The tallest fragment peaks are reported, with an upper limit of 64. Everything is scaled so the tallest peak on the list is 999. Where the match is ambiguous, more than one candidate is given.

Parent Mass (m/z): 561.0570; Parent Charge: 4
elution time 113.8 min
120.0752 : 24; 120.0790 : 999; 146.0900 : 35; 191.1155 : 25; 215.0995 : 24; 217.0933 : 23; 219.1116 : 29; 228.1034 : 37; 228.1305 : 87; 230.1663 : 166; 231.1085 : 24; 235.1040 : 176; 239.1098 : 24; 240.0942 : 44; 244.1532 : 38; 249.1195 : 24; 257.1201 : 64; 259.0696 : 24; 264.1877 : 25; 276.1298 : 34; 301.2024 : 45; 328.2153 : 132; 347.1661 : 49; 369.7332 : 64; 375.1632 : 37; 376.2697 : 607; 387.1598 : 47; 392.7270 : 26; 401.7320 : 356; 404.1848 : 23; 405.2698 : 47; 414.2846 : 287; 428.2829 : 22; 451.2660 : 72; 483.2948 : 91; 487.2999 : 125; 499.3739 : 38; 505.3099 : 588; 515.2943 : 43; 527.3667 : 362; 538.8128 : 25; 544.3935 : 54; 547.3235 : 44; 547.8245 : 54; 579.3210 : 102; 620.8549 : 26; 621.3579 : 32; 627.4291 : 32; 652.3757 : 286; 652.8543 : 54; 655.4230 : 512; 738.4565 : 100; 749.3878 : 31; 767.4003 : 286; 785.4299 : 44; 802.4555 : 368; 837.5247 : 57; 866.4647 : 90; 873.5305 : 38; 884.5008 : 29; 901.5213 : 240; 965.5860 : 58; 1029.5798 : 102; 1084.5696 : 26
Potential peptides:
  [TMT6plex]-ALLQM[Oxidation]VQQFAVDFEK[TMT6plex] (confidence 99%)
PTMs: a TMT 6/10/11-plex tag on the N-terminus, oxidation on M5 and a TMT 6/10/11-plex tag on K15
Formula: C97[13C]8H167N21[15N]2O28S
Calculated mass: 2240.2281 Da
Share of listed intensity explained: 76%
Fragment ions:
120.0790  immonium F
215.0995  internal VD
228.1305  internal VQ
230.1663  whole tag
244.1532  y2-H2O^2
257.1201  internal QQ
276.1298  internal QF
301.2024  b1
347.1661  internal QFA
375.1632  internal QM[Oxidation]V
376.2697  y1
404.1848  internal QQF
414.2846  b2
487.2999  y2-H2O
499.3739  a3
505.3099  y2
527.3667  b3
627.4291  a4
652.3757  y3
655.4230  b4
738.4565  b5-CH4SO
749.3878  y4-H2O
767.4003  y4
785.4299  b5-NH3
802.4555  b5
837.5247  b6-CH4SO
866.4647  y5
873.5305  a6
884.5008  b6-NH3
901.5213  b6
965.5860  b7-CH4SO
1029.5798  b7
1084.5696  y7

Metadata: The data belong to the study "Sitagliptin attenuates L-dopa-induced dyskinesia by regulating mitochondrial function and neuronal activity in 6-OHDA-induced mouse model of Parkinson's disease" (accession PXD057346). Source species: Mus musculus. Recorded for this sample: run type: fraction series; material: striatum; mixed conditions: vehicle + L-dopa and sitagliptin + L-dopa; fraction: fraction 01. Proteolytic enzyme: trypsin. Mass spectrometer: Orbitrap Exploris 240. Fragmentation method: HCD.